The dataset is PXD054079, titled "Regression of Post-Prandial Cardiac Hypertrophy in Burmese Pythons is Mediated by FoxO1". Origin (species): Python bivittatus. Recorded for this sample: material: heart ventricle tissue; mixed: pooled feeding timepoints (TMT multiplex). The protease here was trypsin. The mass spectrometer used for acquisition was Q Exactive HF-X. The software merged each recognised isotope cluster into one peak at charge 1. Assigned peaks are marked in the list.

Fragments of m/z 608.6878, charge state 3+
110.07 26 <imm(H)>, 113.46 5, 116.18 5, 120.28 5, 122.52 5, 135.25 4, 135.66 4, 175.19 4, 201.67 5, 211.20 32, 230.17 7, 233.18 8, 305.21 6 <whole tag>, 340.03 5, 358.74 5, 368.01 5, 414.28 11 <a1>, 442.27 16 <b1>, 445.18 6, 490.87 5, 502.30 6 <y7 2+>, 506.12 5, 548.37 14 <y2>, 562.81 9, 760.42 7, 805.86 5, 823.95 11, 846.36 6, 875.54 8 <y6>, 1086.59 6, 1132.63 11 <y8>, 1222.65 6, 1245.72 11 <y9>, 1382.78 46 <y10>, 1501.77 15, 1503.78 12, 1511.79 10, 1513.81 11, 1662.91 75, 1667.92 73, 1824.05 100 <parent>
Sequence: (+304.21)-HHLEQGGGRPK(+304.21) (0.99)
Molecular formula: C67[13C]14H132N22[15N]4O21; Theoretical neutral mass: 1823.0411 Da; Precursor error: +0.2 ppm; Protein match: Fibronectin (FN1, A0A9F5IAW4); Location: 1483-1493; Measured neutral mass: 1823.042 Da; Residues the ladder does not order: G6-R9, P10-K11